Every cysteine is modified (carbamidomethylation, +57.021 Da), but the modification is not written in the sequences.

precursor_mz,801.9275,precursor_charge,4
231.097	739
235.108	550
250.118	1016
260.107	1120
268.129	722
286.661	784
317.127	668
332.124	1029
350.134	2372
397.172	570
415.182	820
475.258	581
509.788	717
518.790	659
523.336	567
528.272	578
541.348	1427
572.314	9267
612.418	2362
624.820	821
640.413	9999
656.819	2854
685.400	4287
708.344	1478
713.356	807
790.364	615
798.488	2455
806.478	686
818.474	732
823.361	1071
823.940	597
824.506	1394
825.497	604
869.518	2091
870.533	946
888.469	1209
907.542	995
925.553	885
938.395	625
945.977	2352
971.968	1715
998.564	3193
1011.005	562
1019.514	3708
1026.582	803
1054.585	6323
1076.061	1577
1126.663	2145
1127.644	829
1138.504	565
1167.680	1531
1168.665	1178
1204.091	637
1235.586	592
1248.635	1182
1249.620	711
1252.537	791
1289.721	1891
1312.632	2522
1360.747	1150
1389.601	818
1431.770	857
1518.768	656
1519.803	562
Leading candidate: VRVVSVPSTELFDEQSAAYKEAILPNSVR (almost certain)
Mods: none; Chemical formula: C142H230N38O46; Monoisotopic mass: 3203.6826 Da; Precursor mass error: -0.5 ppm; Intensity explained: 68%; Source protein: Transketolase (tkt, A0AAX1K0X2); Species: Streptococcus mutans; Precursor neutral mass: 3203.681 Da
Peak annotations: 231.097 [internal TE]; 235.108 [internal AY]; 286.661 [y5 2+]; 415.182 [internal PSTE]; 475.258 [y4]; 518.790 [b10-H2O 2+]; 523.336 [b5-H2O]; 541.348 [b5]; 572.314 [y5]; 612.418 [a6]; 640.413 [b6]; 685.400 [y6]; 798.488 [y7]; 806.478 [b8-H2O]; 823.940 [y15 2+]; 824.506 [b8]; 869.518 [y8]; 888.469 [y16 2+]; 907.542 [b9-H2O]; 925.553 [b9]; 945.977 [y17 2+]; 998.564 [y9]; 1011.005 [y18-NH3 2+]; 1019.514 [y18 2+]; 1054.585 [b10]; 1076.061 [y19 2+]; 1126.663 [y10]; 1167.680 [b11]; 1204.091 [b22 2+]; 1289.721 [y11]; 1360.747 [y12]; 1431.770 [y13]

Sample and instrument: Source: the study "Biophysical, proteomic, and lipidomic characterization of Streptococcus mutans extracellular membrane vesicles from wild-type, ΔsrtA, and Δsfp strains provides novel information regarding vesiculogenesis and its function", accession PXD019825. Organism of origin: Streptococcus mutans serotype C. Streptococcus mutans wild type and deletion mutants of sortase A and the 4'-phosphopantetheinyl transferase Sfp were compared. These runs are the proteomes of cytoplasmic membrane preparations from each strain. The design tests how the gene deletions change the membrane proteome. Sample conditions: material: cytoplasmic membrane; medium: Terleckyj defined medium; genotype: srtA deletion. For digestion, trypsin was used. Tandem mass spectra were obtained on Q Exactive HF.